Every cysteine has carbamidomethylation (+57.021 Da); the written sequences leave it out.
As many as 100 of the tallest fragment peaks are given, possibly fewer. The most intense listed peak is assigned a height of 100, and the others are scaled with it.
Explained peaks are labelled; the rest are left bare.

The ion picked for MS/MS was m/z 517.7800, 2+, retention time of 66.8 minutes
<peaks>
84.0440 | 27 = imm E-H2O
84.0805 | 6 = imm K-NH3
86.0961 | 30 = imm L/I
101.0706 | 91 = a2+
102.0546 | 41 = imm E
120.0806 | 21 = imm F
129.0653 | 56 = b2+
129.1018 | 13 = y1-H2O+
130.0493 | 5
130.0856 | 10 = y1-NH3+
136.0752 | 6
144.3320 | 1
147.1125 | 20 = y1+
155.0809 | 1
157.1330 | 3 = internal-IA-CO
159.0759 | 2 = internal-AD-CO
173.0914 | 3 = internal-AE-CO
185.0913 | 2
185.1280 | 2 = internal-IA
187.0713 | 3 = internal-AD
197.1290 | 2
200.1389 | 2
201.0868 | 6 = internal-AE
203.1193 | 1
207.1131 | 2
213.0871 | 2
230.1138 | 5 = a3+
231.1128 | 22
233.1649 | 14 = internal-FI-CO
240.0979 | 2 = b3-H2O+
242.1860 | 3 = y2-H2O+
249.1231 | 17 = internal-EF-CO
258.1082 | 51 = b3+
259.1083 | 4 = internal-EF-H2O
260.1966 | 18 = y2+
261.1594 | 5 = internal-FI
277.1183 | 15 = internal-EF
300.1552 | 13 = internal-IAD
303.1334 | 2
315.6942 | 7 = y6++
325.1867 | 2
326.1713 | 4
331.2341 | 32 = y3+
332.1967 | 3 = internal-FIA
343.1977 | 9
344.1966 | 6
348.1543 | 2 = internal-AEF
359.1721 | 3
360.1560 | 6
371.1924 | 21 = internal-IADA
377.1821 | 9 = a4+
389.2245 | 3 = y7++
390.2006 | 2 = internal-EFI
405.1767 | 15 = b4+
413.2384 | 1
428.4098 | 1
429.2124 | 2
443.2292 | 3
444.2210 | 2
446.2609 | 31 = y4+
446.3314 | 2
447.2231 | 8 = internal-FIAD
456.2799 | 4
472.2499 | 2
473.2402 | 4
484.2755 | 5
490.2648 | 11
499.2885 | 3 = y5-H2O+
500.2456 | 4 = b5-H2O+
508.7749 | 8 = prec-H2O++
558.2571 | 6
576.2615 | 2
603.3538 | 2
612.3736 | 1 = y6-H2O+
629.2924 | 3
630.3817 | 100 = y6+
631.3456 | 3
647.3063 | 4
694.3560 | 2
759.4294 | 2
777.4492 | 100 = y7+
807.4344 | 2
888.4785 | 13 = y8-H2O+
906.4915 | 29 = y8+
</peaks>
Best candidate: GAEFIADALK, 0.99
Modifications: none; Theoretical neutral mass: 1033.5444 Da; Error: +1.0 ppm; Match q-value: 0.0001; Source protein: Protein NLRC3 (KIW84_023345, A0A9D4YDX6); Location: 499-508; Precursor neutral mass: 1033.545 Da; Residues whose order the peaks leave open: G1-A2, I5-A6

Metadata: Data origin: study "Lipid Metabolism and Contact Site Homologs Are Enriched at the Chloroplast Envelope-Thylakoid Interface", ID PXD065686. Species of origin: Lathyrus oleraceus. Enzymatic digestion was performed using trypsin. Spectra from Orbitrap Eclipse.